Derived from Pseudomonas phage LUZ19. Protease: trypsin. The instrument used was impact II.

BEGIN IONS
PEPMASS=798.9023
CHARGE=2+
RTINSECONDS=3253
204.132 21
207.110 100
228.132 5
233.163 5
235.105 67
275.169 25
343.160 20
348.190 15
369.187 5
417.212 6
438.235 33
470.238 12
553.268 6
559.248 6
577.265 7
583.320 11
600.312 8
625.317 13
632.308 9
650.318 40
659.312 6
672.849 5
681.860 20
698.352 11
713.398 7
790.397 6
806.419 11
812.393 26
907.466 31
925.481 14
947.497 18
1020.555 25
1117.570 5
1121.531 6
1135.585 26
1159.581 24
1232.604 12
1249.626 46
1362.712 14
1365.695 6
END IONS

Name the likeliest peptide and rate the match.
SFLNDLTRPN[Deamidated]YAGK 99%

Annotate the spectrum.
m/z 207.110: a2
m/z 235.105: b2
m/z 1249.626: y11
m/z 650.318: y6
m/z 438.235: y4
m/z 907.466: y8
m/z 1135.585: y10
m/z 1020.555: y9
m/z 275.169: y3
m/z 1159.581: b10
m/z 204.132: y2
m/z 343.160: internal LND
m/z 681.860: y12++
m/z 947.497: b8
m/z 348.190: b3
m/z 1362.712: y12
m/z 625.317: y11++
m/z 470.238: internal TRPN[Deamidated]
m/z 1232.604: y11-NH3
m/z 806.419: y7
m/z 577.265: b5
m/z 559.248: b5-H2O
m/z 790.397: precursor-NH3++
m/z 553.268: y5
m/z 369.187: internal RPN[Deamidated]
m/z 1117.570: y10-H2O
m/z 672.849: y12-H2O++

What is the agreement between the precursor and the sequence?
The expected m/z is 798.9045, making the error -2.7 ppm.

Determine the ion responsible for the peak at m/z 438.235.
The ion observed at m/z 438.235 is y4. It represents the last 4 residues (YAGK), charge 1+.

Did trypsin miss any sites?
There are none.

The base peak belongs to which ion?
It is a2 at m/z 207.110: the first 2 residues (SF), charge 1+, minus CO.